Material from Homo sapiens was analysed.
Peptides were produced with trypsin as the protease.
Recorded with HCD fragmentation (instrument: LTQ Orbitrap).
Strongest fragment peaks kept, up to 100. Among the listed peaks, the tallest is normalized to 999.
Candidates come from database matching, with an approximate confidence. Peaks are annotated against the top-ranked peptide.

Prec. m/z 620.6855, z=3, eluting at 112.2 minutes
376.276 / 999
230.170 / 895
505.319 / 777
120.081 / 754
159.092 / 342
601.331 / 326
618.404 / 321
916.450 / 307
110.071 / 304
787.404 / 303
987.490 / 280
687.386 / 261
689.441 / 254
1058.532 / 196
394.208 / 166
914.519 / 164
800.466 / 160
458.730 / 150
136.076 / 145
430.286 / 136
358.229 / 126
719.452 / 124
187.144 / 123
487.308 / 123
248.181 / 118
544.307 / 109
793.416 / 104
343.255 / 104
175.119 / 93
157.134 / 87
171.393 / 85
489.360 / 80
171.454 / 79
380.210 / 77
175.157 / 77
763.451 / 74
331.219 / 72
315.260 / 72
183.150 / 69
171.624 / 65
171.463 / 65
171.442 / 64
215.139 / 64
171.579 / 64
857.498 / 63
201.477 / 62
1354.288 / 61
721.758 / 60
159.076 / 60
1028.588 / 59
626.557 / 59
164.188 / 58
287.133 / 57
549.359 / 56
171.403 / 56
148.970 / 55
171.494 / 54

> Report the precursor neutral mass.
1859.035 Da, calculated as (m/z − 1.00728) × 3.

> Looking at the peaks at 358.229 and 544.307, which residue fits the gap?
The step is 186.078; tryptophan (W) has residue mass 186.079 and matches it.

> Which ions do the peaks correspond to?
376.276 y1, 505.319 y2, 618.404 y3, 689.441 y4, 358.229 b1, 544.307 b2, 601.331 b3, 787.404 b4, 916.450 b5, 987.490 b6, 1058.532 b7, 487.308 y2-H2O, 159.092 imm. W, 230.170 tag ion

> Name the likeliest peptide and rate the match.
(tmt)-QWGWEAALAIEK(tmt) [0.99]

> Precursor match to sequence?
The theoretical m/z is 620.6855, which gives an error of 0.0 ppm.

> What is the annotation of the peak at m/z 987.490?
m/z 987.490: b6, the first 6 residues (QWGWEA), charge 1+.

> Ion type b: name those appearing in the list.
b1, b2, b3, b4, b5, b6 and b7.

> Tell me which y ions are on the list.
y1, y2, y3 and y4.